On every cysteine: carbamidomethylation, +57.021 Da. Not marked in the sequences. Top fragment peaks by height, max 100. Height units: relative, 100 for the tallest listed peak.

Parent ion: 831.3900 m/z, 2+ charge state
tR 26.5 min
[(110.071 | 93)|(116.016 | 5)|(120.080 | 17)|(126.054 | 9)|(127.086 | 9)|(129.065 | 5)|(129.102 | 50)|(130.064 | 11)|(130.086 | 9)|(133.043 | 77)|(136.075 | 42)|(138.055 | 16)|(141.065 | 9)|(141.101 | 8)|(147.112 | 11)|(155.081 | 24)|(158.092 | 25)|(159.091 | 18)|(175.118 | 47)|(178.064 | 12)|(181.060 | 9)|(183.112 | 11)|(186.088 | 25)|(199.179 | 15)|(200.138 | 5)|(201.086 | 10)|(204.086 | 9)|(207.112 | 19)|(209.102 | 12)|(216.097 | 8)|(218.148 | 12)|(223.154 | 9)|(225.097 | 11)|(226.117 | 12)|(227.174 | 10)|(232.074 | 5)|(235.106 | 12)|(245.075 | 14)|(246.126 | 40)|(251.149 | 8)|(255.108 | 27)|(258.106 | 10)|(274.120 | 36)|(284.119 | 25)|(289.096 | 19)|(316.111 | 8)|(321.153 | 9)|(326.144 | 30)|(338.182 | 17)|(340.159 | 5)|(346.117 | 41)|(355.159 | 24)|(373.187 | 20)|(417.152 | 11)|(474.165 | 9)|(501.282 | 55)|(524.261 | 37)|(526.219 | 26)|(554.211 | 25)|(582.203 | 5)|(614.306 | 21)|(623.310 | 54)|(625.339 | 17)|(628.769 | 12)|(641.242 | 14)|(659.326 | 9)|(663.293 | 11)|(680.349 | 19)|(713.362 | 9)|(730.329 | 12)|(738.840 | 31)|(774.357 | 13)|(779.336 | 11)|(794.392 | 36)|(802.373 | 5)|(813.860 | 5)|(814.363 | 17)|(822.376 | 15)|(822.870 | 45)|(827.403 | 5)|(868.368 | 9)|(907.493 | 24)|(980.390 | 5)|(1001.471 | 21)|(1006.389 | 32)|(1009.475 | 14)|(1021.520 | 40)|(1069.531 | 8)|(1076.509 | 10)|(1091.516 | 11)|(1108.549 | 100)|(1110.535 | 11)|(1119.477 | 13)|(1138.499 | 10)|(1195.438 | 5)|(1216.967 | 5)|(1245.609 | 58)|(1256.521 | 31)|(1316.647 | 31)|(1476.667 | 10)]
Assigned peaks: y9 (1108.549), imm. H (110.071), imm. C(cam) (133.043), y10 (1245.609), y10++ (623.310), y1 (175.118), parent-NH3++ (822.870), imm. Y (136.075), b3 (346.117), y8 (1021.520), y3 (524.261), y6 (794.392), y12++ (738.840), y11 (1316.647), a5 (526.219), b5 (554.211), a2 (158.092), b2 (186.088), y10-H2O++ (614.306), y5 (680.349), imm. W (159.091), y2 (338.182), parent-H2O++ (822.376), b6 (641.242), y13++ (774.357), y12-NH3++ (730.329), int(AH) (209.102), b4 (417.152), int(HS) (225.097), y9-NH3 (1091.516), y12 (1476.667), b11 (1138.499), b8 (868.368), y2-NH3 (321.153), int(AC) (232.074)
Rank 1: NACAHSNLNGVWYR
Probability correct: 0.90
Mods: only the fixed ones
Calculated monoisotopic mass: 1660.7529 Da
Error: +7.6 ppm
Share of listed intensity explained: 52%

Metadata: Species of origin: Homo sapiens. Recorded for this sample: material: urine; clinical group: healthy; extract: protein fraction (ultrafiltration retentate, digested); fraction: fraction 7-9; method: LC-MS/MS, Q Exactive. Precursors were fragmented using HCD.